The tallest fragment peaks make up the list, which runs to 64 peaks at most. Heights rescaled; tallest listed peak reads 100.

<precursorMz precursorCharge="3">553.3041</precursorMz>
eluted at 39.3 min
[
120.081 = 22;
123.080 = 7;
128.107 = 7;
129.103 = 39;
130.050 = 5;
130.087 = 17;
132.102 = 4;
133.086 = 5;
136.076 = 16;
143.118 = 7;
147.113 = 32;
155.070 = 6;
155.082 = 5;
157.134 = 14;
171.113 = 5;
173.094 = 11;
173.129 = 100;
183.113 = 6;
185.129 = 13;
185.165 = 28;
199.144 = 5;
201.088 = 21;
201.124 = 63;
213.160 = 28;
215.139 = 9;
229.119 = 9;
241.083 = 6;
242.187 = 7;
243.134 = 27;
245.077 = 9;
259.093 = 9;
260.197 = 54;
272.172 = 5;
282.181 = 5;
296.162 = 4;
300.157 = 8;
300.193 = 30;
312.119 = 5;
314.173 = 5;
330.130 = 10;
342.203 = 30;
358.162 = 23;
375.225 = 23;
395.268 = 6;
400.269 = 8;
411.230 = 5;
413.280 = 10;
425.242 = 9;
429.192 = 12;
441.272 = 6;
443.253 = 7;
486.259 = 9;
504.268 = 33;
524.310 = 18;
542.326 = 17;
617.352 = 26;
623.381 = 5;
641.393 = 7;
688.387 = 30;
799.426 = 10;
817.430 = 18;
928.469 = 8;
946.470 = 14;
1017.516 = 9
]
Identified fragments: 129.103: y1-H2O, 130.087: y1-NH3, 143.118: internal VA-CO, 147.113: y1, 157.134: internal AL-CO, 171.113: internal VA, 173.094: internal AE-CO, 173.129: a2, 183.113: b2-H2O, 185.129: internal AL, 185.165: internal VL-CO, 199.144: internal VV, 201.088: internal AE, 201.124: b2, 213.160: internal VL, 215.139: internal LE-CO, 229.119: internal EV, 241.083: internal EE-H2O, 242.187: y2-H2O, 243.134: internal LE, 245.077: internal ED, 259.093: internal EE, 260.197: y2, 282.181: b3-H2O, 296.162: internal EAL-H2O, 300.157: internal EVA, 300.193: b3, 312.119: internal AEE-H2O, 314.173: internal EAL, 330.130: internal AEE, 342.203: internal VLE, 358.162: internal LED, 375.225: y3, 395.268: b4-H2O, 413.280: b4, 441.272: internal VVLE, 486.259: y4-H2O, 504.268: y4, 524.310: b5-H2O, 542.326: b5, 617.352: y5, 623.381: b6-H2O, 641.393: b6, 688.387: y6, 799.426: y7-H2O, 817.430: y7, 928.469: y8-H2O, 946.470: y8, 1017.516: y9
Top hit: TVVLEVAEEALEDLK [very strong]
Modifications: none
Molecular formula: C73H124N16O27
Matched intensity: 88%
Cleavages seen: 13 of 14
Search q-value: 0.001
From protein: HEAT repeat domain-containing protein (NITMOv2_4495, A0A0K2GJ17)
Location: 51-65
Protein's organism: Nitrospira moscoviensis
Precursor neutral mass: 1656.890 Da
Order not shown by the fragments: T1-V2

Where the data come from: The origin of the sample is Nitrospira moscoviensis. Experimental condition: strain: M-1; genome: NZ_CP011801.1; material: cells; medium: NOB mineral salts medium with nitrite; setting: membrane bioreactor, steady state; extract: membrane protein fraction (DDM solubilised). The digesting enzyme was trypsin. MS used: Q Exactive.